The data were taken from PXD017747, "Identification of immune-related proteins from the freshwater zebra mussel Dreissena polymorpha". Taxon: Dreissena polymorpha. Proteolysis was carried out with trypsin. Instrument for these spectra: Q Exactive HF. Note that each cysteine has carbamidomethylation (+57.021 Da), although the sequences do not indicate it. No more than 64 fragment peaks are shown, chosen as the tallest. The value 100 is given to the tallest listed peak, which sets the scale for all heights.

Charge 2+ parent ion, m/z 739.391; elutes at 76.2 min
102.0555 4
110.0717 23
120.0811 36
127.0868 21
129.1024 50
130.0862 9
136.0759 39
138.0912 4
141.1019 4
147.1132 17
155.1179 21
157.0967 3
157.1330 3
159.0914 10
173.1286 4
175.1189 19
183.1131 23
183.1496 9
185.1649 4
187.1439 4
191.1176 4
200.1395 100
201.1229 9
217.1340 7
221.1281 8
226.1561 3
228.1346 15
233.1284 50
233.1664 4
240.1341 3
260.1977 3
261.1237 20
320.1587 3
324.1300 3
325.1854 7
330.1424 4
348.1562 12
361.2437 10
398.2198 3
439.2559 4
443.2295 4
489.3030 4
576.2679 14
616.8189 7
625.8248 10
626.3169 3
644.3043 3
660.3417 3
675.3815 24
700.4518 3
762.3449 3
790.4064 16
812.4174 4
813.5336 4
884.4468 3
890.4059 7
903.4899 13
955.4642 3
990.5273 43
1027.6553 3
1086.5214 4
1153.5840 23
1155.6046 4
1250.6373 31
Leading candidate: NLPYSLDWQTLK - 99%
PTMs: none; Chemical formula: C69H104N16O20; Matched intensity: 70%; Backbone bonds with an ion: 10 of 11; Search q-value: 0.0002; Source protein: RRM domain-containing protein (DPMN_109978, A0A9D4KC28); Residues: 406-417; Protein's organism: Dreissena polymorpha; Residues the ladder does not order: N1-L2
Peak assignments:
102.0555 4 ?
110.0717 23 ?
120.0811 36 ?
127.0868 21 ?
129.1024 50 y1-H2O
130.0862 9 y1-NH3
136.0759 39 immonium Y
138.0912 4 ?
141.1019 4 ?
147.1132 17 y1
155.1179 21 ?
157.0967 3 ?
157.1330 3 ?
159.0914 10 immonium W
173.1286 4 internal SL-CO
175.1189 19 ?
183.1131 23 internal SL-H2O
183.1496 9 ?
185.1649 4 ?
187.1439 4 ?
191.1176 4 ?
200.1395 100 a2
201.1229 9 internal SL
217.1340 7 ?
221.1281 8 ?
226.1561 3 ?
228.1346 15 b2
233.1284 50 internal PY-CO
233.1664 4 ?
240.1341 3 ?
260.1977 3 y2
261.1237 20 internal PY
320.1587 3 ?
324.1300 3 ?
325.1854 7 b3
330.1424 4 internal PYS-H2O
348.1562 12 internal PYS
361.2437 10 y3
398.2198 3 ?
439.2559 4 ?
443.2295 4 ?
489.3030 4 y4
576.2679 14 internal PYSLD
616.8189 7 y10-H2O 2+
625.8248 10 y10 2+
626.3169 3 ?
644.3043 3 ?
660.3417 3 ?
675.3815 24 y5
700.4518 3 ?
762.3449 3 internal PYSLDW
790.4064 16 y6
812.4174 4 ?
813.5336 4 ?
884.4468 3 ?
890.4059 7 ?
903.4899 13 y7
955.4642 3 ?
990.5273 43 y8
1027.6553 3 ?
1086.5214 4 ?
1153.5840 23 y9
1155.6046 4 ?
1250.6373 31 y10